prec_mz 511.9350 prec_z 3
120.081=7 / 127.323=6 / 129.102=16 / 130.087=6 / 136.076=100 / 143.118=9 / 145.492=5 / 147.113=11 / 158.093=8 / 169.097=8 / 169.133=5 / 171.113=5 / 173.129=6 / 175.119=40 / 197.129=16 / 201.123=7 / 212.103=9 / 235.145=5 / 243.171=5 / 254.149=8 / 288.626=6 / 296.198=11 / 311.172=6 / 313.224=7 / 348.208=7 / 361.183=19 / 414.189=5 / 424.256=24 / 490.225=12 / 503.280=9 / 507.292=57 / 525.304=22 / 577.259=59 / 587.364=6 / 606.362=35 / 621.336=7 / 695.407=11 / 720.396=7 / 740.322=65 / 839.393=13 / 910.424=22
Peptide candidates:
#1 [Delta:H(2)C(2)]-LGVQTVAVYSEADR - good
Mods: an acetaldehyde adduct on the N-terminus; Precursor error: -0.2 ppm; Residues the ladder does not order: L1-G2, A12-D13
Peak annotations:
- 136.076: immonium Y
- 143.118: internal VA-28
- 158.093: y1-17
- 169.133: a2
- 171.113: internal VA
- 173.129: internal TV-28
- 175.119: y1
- 197.129: b2
- 201.123: internal TV
- 296.198: b3
- 361.183: y3
- 424.256: b4
- 490.225: y4
- 507.292: b5-18
- 525.304: b5
- 577.259: y5
- 606.362: b6-18
- 695.407: b7
- 740.322: y6
- 839.393: y7
- 910.424: y8

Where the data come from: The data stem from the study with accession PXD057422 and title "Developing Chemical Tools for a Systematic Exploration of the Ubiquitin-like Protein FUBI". The sample was obtained from Homo sapiens. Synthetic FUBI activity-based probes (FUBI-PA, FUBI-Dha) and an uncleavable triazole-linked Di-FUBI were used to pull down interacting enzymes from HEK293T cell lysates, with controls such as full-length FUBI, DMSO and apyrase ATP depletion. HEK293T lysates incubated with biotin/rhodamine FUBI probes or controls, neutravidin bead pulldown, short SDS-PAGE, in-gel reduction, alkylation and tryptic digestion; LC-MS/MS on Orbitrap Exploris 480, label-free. Sample conditions: strain: HEK293T; material: cell lysate pulldown; extract: neutravidin affinity pulldown. The protease here was trypsin. The peptides were measured on Orbitrap Exploris 480. Fragment peaks have been charge-reduced to 1+ wherever their charge could be determined.